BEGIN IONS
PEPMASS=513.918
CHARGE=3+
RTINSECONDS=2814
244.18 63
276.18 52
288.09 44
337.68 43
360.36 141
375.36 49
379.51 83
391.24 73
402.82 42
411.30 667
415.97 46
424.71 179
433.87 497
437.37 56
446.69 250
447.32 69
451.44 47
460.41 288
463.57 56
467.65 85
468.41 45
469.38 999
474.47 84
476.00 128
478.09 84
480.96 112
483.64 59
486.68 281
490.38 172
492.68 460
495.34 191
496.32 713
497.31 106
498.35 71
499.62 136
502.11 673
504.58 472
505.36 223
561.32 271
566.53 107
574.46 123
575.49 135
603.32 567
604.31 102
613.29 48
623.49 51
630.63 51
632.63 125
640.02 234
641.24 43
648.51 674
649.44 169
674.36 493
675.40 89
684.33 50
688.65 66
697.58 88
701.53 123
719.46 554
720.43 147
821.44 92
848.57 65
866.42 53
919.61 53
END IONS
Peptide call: DQM[Oxidation]LVAM[Oxidation]ASSVVEK
Reliability: 0.99
Chemical formula: C63H110N16O24S2; Intensity explained: 60%; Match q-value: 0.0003; Residues the ladder does not order: D1-Q2, L4-V5
Assignments: b2 (244.18) | y2 (276.18) | y7^2+ (360.36) | y3 (375.36) | b3 (391.24) | b7^2+ (411.30) | y8-18^2+ (424.71) | y8^2+ (433.87) | b8^2+ (446.69) | y9-18^2+ (460.41) | y9^2+ (469.38) | y4 (474.47) | b9^2+ (490.38) | y5 (561.32) | y11-18^2+ (566.53) | b11-18^2+ (574.46) | y11^2+ (575.49) | b5 (603.32) | b5 isotope (604.31) | y12-18^2+ (640.02) | y6 (648.51) | y6 isotope (649.44) | b6 (674.36) | b6 isotope (675.40) | b13^2+ (697.58) | y7 (719.46) | y7 isotope (720.43) | b7 (821.44) | y8 (866.42)

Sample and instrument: Taxonomy: Clostridioides difficile 050-P50-2011. Sample details: material: cells (cytoplasmic proteome); genotype: wild type; treatment: low iron; dose: 0.2 µM iron; time: exponential growth phase; medium: Clostridium difficile minimal medium (CDMM). Proteolytic enzyme: trypsin. Fragmentation by CID; spectra measured on LTQ Orbitrap Elite. Fragment tolerance: 0.5 m/z.